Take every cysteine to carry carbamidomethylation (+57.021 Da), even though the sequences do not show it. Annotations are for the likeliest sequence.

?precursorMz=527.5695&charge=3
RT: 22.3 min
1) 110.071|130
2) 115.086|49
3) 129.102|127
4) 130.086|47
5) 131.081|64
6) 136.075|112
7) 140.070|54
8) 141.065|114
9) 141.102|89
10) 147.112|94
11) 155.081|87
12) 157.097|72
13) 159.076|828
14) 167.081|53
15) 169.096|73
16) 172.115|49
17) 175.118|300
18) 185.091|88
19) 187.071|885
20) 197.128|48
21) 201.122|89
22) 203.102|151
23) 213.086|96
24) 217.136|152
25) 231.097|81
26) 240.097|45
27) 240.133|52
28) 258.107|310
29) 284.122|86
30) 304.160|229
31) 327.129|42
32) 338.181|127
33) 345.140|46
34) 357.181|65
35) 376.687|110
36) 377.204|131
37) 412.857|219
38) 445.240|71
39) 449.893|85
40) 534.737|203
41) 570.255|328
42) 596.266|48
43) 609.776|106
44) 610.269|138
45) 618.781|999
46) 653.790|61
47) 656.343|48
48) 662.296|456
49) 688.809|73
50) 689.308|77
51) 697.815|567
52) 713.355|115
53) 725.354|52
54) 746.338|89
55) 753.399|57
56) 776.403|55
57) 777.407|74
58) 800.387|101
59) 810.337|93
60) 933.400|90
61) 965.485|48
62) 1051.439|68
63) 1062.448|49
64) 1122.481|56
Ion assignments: 175.118 -> y1, 304.160 -> y2, 596.266 -> y4, 376.687 -> y5++, 534.737 -> y9++, 618.781 -> y11++, 662.296 -> y12++, 697.815 -> y13++, 187.071 -> b2, 258.107 -> b3, 345.140 -> b4, 570.255 -> b7, 1051.439 -> y9-NH3, 1122.481 -> y10-NH3, 609.776 -> y11-H2O++, 610.269 -> y11-NH3++, 653.790 -> y12-NH3++, 688.809 -> y13-H2O++, 689.308 -> y13-NH3++, 240.097 -> b3-H2O, 327.129 -> b4-H2O, 159.076 -> a2, 141.102 -> int. PA-CO, 157.097 -> int. SP-CO, 167.081 -> int. SP-H2O, 169.096 -> int. PA, 185.091 -> int. SP, 136.075 -> imm Y
Suggested sequence: DAASPAGSGDRYEER
How sure: 0.99
PTMs: none
Formula: C63H97N21O27
Precursor mass error: +0.2 ppm
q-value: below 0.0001

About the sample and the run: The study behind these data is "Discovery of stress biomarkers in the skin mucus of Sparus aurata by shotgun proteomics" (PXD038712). Species: Sparus aurata. Sample details: material: skin mucus; treatment: hypoxia. The peptides come from proteins digested with trypsin. Data acquired on Q Exactive.